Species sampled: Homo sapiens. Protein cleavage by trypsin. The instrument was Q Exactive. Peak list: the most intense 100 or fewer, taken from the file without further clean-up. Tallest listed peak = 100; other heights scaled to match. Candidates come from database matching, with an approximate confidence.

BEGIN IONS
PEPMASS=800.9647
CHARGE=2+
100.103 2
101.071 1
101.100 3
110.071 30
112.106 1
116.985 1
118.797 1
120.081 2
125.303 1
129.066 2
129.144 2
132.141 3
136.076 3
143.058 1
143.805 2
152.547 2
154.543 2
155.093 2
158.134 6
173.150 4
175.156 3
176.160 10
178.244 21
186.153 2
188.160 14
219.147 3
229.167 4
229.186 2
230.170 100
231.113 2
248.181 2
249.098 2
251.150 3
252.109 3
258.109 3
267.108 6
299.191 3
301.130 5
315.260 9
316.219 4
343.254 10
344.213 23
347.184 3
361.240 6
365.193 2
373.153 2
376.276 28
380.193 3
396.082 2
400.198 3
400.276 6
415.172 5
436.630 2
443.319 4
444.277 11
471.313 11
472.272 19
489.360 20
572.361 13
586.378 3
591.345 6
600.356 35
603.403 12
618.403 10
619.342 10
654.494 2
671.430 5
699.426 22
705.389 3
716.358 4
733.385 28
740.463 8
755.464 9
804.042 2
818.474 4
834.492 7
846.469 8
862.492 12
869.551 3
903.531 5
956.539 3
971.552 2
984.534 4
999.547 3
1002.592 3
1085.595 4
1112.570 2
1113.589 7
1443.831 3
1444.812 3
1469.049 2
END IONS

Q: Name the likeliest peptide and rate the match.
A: [TMT6plex]-NQFNLHELK[TMT6plex] (confidence 0.99)

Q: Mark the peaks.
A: cleaved tag (230.170), imm H (110.071), y(1) (376.276), b(4) (733.385), b(1) (344.213), y(2) (489.360), b(2) (472.272), a(2) (444.277), y(3) (618.403), b(3) (619.342), y(4) (755.464), b(5) (846.469), a(3) (591.345), a(1) (316.219), a(5) (818.474), b(4)-NH3 (716.358), a(4) (705.389), int. LHE (380.193), b(7) (1112.570), tag reporter (129.144), int. NLH (365.193), imm F (120.081), imm Q (101.071)